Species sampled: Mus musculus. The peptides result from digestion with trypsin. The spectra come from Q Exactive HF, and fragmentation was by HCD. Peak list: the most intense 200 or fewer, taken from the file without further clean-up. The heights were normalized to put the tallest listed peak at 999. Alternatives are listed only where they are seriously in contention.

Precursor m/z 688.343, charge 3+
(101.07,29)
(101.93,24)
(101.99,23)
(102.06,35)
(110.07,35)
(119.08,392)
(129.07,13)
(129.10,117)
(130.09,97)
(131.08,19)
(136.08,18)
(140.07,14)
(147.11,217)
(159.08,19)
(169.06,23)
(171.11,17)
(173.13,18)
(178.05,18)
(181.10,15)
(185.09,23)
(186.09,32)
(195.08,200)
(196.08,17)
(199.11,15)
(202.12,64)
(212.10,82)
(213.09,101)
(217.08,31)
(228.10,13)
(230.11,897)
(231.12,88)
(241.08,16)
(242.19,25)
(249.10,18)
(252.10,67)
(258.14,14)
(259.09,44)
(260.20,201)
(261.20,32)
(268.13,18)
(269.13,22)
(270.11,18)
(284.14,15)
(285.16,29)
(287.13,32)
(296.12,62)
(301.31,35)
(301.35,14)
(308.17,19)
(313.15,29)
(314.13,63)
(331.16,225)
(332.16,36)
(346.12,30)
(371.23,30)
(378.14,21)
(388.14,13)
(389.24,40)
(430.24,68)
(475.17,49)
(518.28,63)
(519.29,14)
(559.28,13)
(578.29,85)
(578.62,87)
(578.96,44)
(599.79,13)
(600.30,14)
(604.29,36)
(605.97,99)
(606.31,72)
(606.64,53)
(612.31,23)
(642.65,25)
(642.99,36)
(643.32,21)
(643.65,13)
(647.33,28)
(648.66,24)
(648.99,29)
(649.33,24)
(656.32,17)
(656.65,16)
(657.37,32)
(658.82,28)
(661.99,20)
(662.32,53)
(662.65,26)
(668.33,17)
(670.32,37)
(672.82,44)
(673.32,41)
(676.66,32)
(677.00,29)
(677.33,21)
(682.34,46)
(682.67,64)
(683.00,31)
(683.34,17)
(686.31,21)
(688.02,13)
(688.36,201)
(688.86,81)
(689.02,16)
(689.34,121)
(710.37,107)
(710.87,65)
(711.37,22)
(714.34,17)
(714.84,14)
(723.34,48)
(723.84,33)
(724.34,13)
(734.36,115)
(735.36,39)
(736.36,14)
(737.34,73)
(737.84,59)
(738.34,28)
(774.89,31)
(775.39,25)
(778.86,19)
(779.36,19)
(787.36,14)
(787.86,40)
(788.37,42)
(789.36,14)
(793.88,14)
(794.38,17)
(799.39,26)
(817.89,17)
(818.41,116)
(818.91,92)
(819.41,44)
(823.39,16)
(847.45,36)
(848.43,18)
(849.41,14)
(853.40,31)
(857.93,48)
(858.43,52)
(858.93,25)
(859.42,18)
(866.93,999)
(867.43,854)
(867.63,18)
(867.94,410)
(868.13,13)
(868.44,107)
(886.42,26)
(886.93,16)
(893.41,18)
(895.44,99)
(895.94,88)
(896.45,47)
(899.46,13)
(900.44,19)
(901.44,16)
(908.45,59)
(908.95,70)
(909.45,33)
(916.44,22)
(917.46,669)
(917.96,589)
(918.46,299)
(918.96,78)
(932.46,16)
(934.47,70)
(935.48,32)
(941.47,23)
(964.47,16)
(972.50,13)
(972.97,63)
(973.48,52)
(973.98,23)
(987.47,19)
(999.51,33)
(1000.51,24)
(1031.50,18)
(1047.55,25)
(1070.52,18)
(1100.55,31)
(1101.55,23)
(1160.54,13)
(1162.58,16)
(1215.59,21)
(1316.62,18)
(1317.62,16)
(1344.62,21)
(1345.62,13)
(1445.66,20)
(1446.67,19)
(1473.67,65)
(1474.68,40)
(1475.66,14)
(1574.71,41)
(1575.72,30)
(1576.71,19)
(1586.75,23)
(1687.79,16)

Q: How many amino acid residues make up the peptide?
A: The peptide is 18 residues long.

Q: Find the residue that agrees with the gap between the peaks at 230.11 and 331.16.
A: Measured gap 101.05 versus residue mass 101.05: a match to threonine (T).

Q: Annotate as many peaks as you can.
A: 101.07 (imm(Q)), 102.06 (imm(E)), 129.10 (y(1)-H2O), 130.09 (y(1)-NH3), 147.11 (y(1)), 171.11 (internal TP-CO), 181.10 (internal TP-H2O), 185.09 (internal PS), 199.11 (internal TP), 202.12 (a(2)), 212.10 (b(2)-H2O), 213.09 (b(2)-NH3), 217.08 (internal SE), 230.11 (b(2)), 231.12 (b(2)+i), 241.08 (internal EE-H2O), 242.19 (y(2)-H2O), 259.09 (internal EE), 260.20 (y(2)), 261.20 (y(2)+i), 313.15 (b(3)-H2O), 314.13 (b(3)-NH3), 331.16 (b(3)), 332.16 (b(3)+i), 346.12 (internal SEE), 371.23 (y(3)-H2O), 388.14 (internal EEE), 389.24 (y(3)), 475.17 (internal SEEE), 518.28 (y(4)), 519.29 (y(4)+i), 578.29 (y(15)^3), 578.62 (y(15)^3+i), 599.79 (b(11)-H2O^2), 647.33 (y(5)), 682.34 (prec-H2O^3), 682.67 (prec-H2O^3+i), 683.00 (prec-H2O^3+2i), 683.34 (prec-H2O^3+3i), 686.31 (internal PSETRD), 710.37 (y(12)^2), 710.87 (y(12)^2+i), 734.36 (y(6)), 735.36 (y(6)+i), 736.36 (y(6)+2i), 774.89 (y(13)^2), 775.39 (y(13)^2+i), 818.41 (y(14)^2), 818.91 (y(14)^2+i), 819.41 (y(14)^2+2i), 847.45 (y(7)), 857.93 (y(15)-H2O^2), 858.43 (y(15)-H2O^2+i), 858.93 (y(15)-H2O^2+2i), 859.42 (y(15)-H2O^2+3i), 866.93 (y(15)^2), 867.43 (y(15)^2+i), 867.94 (y(15)^2+2i), 868.44 (y(15)^2+3i), 893.41 (b(16)-H2O^2), 908.45 (y(16)-H2O^2), 908.95 (y(16)-H2O^2+i), 909.45 (y(16)-H2O^2+2i), 917.46 (y(16)^2), 917.96 (y(16)^2+i), 918.46 (y(16)^2+2i), 918.96 (y(16)^2+3i), 934.47 (y(8)), 972.97 (y(17)-NH3^2), 973.48 (y(17)-NH3^2+i), 973.98 (y(17)-NH3^2+2i), 1162.58 (y(10))

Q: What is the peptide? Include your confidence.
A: TQTPSETRDISISEEEIK
Match confidence: 0.99